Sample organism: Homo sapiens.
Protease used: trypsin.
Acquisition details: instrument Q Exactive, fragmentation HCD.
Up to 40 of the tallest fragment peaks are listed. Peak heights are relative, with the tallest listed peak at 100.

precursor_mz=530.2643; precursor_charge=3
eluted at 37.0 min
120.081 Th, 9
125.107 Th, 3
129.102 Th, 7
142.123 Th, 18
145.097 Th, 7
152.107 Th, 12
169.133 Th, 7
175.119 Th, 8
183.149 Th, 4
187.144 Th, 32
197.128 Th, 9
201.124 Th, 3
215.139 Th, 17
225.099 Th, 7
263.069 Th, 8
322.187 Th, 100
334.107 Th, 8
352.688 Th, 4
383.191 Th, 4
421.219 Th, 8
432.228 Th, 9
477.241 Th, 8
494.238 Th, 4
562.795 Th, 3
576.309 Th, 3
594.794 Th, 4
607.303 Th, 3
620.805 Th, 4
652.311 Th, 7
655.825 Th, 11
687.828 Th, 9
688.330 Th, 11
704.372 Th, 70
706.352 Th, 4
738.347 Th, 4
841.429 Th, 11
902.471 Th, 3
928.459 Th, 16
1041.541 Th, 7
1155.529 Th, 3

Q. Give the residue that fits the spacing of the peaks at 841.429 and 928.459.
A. That is a gap of 87.030, so it matches serine (S) (residue mass 87.032).

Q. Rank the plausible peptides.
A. LTADM[Oxidation]ISHPLGDFR [99%]

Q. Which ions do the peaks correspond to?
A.
175.119	y1
322.187	y2
494.238	y4
704.372	y6
352.688	y6^2
841.429	y7
421.219	y7^2
928.459	y8
1041.541	y9
594.794	y10^2
652.311	y11^2
687.828	y12^2
738.347	y13^2
215.139	b2
562.795	y10-64^2
655.825	y12-64^2
706.352	y13-64^2
197.128	b2-18
383.191	b4-18
187.144	a2
201.124	IS internal
225.099	SH internal
263.069	DM[Oxidation] internal
334.107	ADM[Oxidation] internal
120.081	F immonium
688.330	y12^2 13C

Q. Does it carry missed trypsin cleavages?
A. No site was missed.